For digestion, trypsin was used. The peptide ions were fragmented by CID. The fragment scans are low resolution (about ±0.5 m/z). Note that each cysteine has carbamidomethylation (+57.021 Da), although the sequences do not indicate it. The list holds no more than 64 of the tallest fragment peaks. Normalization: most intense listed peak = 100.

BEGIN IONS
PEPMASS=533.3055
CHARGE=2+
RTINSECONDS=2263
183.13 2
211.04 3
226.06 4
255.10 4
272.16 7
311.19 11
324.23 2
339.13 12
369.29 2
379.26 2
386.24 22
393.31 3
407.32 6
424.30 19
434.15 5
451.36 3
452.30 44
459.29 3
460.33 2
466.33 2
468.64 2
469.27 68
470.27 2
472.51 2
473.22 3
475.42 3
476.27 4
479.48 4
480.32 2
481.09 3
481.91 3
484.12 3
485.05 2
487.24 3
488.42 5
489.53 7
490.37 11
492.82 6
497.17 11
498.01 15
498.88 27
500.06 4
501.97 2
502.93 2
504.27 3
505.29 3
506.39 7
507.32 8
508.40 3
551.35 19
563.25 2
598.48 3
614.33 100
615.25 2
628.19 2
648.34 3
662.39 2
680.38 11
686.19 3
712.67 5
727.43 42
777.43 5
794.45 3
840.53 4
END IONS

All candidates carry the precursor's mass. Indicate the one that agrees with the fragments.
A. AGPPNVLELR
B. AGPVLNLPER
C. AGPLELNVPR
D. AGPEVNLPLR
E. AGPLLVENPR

Best fit: E

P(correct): 99%
Peak labels: 272.16 y2, 386.24 y3, 614.33 y5, 727.43 y6, 840.53 y7, 469.27 y8++, 498.01 y9++, 226.06 b3, 339.13 b4, 452.30 b5, 551.35 b6, 680.38 b7, 794.45 b8, 255.10 y2-NH3, 497.17 y4-H2O, 662.39 b7-H2O, 777.43 b8-NH3, 311.19 a4, 424.30 a5, 615.25 y5 iso1